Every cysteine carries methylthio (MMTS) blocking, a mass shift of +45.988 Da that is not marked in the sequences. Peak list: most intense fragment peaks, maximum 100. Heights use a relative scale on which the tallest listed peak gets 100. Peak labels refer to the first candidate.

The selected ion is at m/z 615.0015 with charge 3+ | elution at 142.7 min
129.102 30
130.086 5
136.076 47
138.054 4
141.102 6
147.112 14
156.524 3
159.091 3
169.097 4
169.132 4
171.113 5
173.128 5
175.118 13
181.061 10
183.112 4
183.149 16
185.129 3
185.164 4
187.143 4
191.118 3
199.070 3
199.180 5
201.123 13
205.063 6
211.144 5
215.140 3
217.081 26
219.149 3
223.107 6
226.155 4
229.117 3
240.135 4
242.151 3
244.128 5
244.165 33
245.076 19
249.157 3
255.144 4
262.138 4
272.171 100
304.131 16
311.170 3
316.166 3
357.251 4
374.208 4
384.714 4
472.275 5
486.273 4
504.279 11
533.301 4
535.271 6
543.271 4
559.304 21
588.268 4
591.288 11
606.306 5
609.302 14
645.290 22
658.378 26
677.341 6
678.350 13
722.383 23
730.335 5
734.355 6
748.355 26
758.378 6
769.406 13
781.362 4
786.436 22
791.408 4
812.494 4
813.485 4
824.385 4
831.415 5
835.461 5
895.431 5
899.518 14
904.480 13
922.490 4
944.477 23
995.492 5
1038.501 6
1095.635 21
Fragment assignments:
147.112 y1
244.165 y2
357.251 y3
472.275 y4
559.304 y5
658.378 y6
786.436 y7
899.518 y8
1095.635 y10
245.076 b2
748.355 b6
944.477 b8
129.102 y1-18
130.086 y1-17
226.155 y2-18
769.406 y7-17
384.714 y7-18^2
730.335 b6-18
791.408 b14-18^2
217.081 a2
504.279 FDKL internal
Best hit: DEFDKLPVLQVSDLPK
Reliability: confident, 99%
Modified residues: none
Error: +2.8 ppm
Matched intensity: 39%
From protein: Protein SAN1 (SAN1, P22470)
Protein's organism: Saccharomyces cerevisiae

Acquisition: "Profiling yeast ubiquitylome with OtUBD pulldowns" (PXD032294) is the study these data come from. The sample is from Saccharomyces cerevisiae. The protease here was trypsin. Data were collected on Q Exactive.